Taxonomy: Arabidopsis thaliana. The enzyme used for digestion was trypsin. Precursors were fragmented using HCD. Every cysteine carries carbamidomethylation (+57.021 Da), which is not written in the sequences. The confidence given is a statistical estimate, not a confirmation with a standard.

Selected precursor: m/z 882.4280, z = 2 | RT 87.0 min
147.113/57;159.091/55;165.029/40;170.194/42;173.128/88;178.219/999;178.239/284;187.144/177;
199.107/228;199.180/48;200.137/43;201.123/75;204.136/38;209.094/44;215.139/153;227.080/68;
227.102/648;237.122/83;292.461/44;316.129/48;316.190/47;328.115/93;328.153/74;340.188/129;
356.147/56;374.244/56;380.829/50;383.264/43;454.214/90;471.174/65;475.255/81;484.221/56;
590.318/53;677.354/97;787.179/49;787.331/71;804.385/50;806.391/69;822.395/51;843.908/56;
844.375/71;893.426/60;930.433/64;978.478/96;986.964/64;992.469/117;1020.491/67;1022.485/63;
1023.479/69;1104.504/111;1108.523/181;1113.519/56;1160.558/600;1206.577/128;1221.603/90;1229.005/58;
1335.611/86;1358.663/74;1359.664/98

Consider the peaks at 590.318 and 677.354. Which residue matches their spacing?
Delta = 87.036; match: serine (S) (residue mass 87.032).

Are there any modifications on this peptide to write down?
None.

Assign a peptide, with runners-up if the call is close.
{"YTPEIPAWESSEGLGK": 0.99}

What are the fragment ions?
147.113: y1, 159.091: W immonium, 204.136: y2, 237.122: a2, 374.244: y4, 590.318: y6, 677.354: y7, 806.391: y8, 992.469: y9, 1160.558: y11

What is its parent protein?
Cyclase-like protein 1 (CYCLASE1, Q93V74), residues 47 to 62 (shared; other genes: 2).

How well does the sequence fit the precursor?
The mass error is 0.0 ppm, as the calculated m/z is 882.4280.

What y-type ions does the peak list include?
y1, y2, y4, y6, y7, y8, y9 and y11.

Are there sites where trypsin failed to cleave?
None present.